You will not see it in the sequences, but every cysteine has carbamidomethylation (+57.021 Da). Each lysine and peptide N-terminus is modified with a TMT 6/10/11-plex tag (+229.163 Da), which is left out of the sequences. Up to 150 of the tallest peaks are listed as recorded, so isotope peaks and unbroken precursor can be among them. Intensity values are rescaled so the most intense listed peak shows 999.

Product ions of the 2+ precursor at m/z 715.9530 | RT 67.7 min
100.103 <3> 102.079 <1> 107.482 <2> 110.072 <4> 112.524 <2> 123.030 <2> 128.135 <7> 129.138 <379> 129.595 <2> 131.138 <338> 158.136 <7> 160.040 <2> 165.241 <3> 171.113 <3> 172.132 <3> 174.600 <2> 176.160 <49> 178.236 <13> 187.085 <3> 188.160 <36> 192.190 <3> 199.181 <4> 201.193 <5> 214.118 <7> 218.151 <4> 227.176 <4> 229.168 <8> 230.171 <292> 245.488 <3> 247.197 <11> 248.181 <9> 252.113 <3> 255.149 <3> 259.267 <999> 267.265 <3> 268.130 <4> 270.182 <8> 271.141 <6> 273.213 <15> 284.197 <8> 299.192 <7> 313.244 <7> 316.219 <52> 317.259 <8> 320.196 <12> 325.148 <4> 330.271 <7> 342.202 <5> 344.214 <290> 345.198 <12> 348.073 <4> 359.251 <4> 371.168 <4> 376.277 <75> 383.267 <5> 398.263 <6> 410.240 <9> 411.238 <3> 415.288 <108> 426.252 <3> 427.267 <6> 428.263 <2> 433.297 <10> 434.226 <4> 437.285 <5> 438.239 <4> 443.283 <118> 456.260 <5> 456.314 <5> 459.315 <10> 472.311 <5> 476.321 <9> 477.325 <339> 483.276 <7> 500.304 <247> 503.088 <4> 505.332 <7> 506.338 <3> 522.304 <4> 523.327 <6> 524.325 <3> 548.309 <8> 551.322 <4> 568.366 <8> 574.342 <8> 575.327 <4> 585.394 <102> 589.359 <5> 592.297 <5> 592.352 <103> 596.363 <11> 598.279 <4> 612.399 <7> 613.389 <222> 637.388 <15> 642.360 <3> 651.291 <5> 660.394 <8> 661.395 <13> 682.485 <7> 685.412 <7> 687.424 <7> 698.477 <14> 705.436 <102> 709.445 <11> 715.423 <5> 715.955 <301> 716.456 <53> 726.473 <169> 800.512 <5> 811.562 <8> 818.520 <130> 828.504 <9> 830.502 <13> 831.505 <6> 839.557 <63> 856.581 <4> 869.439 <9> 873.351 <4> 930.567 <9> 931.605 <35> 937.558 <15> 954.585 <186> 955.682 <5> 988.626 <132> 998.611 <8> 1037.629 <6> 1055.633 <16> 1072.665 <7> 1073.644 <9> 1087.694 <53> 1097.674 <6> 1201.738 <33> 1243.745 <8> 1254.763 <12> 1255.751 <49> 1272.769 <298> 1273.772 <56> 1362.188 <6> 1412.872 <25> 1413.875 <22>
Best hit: NVGILLDTK 0.99
Modifications: only the fixed ones
Molecular formula: C59[13C]8H117N13[15N]2O18
Monoisotopic mass: 1429.8910 Da
Bonds covered: 8 of 8
Species: Bacillus subtilis
Precursor neutral mass: 1429.891 Da
Residues whose order the peaks leave open: none
Peak labels: reporter ion = 129.14, y2 = 477.33, reporter ion = 131.14, precursor(2+) = 715.96, whole tag = 230.17, b1 = 344.21, b3 = 500.30, b4 = 613.39, b7 = 954.59, b5 = 726.47, y7 = 988.63, y5 = 818.52, b2 = 443.28, a2 = 415.29, y3 = 592.35, y4 = 705.44, a4 = 585.39, y1 = 376.28, b6 = 839.56, precursor(2+) iso1 = 716.46, y8 = 1087.69, a1 = 316.22, y6 = 931.61, b8 = 1055.63, b7-NH3 = 937.56, a5 = 698.48, b4-NH3 = 596.36, b5-NH3 = 709.45, y2-H2O = 459.32, int GIL = 284.20, y3-H2O = 574.34, a6 = 811.56, int VGI = 270.18, y4-H2O = 687.42, reporter ion = 128.14, b3-NH3 = 483.28, b8-H2O = 1037.63, int LLD = 342.20, a3 = 472.31, y5-H2O = 800.51, int VGIL = 383.27, int IL-CO = 199.18, int IL = 227.18, y1-NH3 = 359.25, y3-NH3 = 575.33, b2-NH3 = 426.25, int GI = 171.11

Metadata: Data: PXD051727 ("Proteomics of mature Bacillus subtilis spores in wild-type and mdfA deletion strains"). The sample was taken from Bacillus subtilis PY79. Conditions of this sample: strain: PY79; material: mature spores; extract: high pH reversed-phase peptide fraction; fraction: 5. Proteolysis: trypsin. Acquisition instrument: Orbitrap Fusion.